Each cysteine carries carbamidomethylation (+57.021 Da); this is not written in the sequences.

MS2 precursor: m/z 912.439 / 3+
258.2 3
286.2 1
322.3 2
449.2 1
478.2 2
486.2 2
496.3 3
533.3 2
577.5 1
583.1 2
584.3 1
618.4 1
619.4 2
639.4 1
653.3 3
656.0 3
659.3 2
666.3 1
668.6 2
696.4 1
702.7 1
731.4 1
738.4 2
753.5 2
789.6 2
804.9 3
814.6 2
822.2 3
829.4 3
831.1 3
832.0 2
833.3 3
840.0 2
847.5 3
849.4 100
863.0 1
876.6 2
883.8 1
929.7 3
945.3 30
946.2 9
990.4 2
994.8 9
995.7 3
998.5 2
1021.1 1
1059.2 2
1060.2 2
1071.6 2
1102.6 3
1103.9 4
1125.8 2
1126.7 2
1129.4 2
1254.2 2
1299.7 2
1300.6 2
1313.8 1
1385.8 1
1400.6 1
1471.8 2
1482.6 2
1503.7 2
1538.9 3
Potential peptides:
1. EVDTSSEVPITTM(+31.99)TSPVSSHITATGR (speculative)
Annotated peaks: [(619.4, "b6"), (753.5, "b14-H2O++"), (789.6, "y15++"), (829.4, "b8-H2O"), (847.5, "b8"), (929.7, "y9"), (945.3, "y18++"), (994.8, "y19++"), (1059.2, "y20++"), (1102.6, "y21++"), (1254.2, "y24++")]

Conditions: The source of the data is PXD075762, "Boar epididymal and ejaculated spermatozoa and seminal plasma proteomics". The specimen is from Sus scrofa domesticus. SDS protein extraction, SDS-PAGE (4-20%) cut into 20 bands, in-gel digestion, C18 zip-tip cleanup; nanoLC (PepMap C18 50 cm, 90 min gradient) on LTQ Orbitrap Velos, positive DDA top-20 CID. Conditions of this sample: strain: Pietrain; material: ejaculated spermatozoa; health: mature fertile; fraction: gel band 16; extract: SDS extraction, SDS-PAGE in-gel tryptic digest. Protease used: trypsin. Fragmentation by CID; spectra measured on LTQ Orbitrap Velos. Fragment m/z values are accurate only to about 0.5.